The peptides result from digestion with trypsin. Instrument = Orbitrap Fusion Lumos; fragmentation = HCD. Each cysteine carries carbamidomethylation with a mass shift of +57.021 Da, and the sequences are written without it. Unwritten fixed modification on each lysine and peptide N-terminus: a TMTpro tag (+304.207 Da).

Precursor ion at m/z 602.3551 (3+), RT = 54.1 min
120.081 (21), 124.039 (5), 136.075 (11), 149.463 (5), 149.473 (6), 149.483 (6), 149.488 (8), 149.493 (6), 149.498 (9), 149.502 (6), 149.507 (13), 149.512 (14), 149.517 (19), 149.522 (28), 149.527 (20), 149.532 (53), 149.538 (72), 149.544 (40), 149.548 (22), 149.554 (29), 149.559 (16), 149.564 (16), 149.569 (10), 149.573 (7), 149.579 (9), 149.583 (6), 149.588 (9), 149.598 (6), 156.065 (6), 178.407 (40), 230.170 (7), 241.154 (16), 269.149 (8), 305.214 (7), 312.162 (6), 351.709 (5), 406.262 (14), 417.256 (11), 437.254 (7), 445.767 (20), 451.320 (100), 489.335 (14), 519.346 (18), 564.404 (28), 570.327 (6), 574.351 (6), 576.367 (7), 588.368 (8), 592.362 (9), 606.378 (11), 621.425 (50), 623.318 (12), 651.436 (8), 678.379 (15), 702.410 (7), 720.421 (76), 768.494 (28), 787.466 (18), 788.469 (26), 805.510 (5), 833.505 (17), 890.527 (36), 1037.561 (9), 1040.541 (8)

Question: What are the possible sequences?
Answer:
1. TISNLGM(ox)FGIK (near certain)

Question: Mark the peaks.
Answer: 451.320 [y1], 720.421 [b4], 621.425 [y3], 890.527 [b6], 564.404 [y2], 768.494 [y4], 120.081 [immonium F], 519.346 [b2], 833.505 [b5], 406.262 [b1], 606.378 [b3], 1037.561 [b7], 588.368 [b3-H2O], 305.214 [whole tag], 702.410 [b4-H2O], 805.510 [a5]

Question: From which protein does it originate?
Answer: Dihydrolipoyllysine-residue acetyltransferase component of pyruvate dehydrogenase complex, mitochondrial (DLAT, P10515), residues 564 to 574.